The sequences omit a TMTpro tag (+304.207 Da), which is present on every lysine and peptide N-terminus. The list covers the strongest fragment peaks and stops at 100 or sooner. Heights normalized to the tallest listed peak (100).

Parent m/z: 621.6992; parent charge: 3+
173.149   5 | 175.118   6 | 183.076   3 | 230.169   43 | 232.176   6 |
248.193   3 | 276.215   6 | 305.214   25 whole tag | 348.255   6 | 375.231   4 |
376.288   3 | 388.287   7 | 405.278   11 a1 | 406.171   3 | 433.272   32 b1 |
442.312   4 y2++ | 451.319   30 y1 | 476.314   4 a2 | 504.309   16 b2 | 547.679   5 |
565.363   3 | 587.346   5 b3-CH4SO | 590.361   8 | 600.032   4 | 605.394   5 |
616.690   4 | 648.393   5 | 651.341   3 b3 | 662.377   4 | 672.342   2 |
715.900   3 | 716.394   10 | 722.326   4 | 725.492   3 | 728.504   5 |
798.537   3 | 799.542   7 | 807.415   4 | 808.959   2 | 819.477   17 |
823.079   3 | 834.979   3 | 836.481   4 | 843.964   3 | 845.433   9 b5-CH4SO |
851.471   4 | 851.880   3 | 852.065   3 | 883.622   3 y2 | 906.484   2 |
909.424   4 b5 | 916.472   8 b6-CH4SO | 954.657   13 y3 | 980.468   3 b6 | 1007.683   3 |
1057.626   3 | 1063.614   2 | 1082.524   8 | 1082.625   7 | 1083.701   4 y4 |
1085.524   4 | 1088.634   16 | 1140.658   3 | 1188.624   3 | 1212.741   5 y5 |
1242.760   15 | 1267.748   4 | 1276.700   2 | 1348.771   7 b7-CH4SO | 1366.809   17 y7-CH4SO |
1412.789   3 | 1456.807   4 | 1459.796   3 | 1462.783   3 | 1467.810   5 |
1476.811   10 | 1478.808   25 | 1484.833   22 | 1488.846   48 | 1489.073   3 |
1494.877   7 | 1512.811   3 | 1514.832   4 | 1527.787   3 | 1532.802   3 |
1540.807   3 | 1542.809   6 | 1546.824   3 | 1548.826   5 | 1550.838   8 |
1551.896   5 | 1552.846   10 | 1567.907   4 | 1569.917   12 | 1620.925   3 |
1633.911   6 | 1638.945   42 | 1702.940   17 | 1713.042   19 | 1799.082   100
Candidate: QAM[Oxidation]EEAKK
ID confidence: almost certain, 99%
Alternative assignments: none in contention
Mass error: +0.2 ppm; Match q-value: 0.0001; Taxon: Mus musculus; Neutral mass: 1862.076 Da; Order not shown by the fragments: none

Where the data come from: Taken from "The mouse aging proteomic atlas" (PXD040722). Taxonomy: Mus musculus. Proteolytic enzyme: trypsin. Instrument = Orbitrap Fusion Lumos.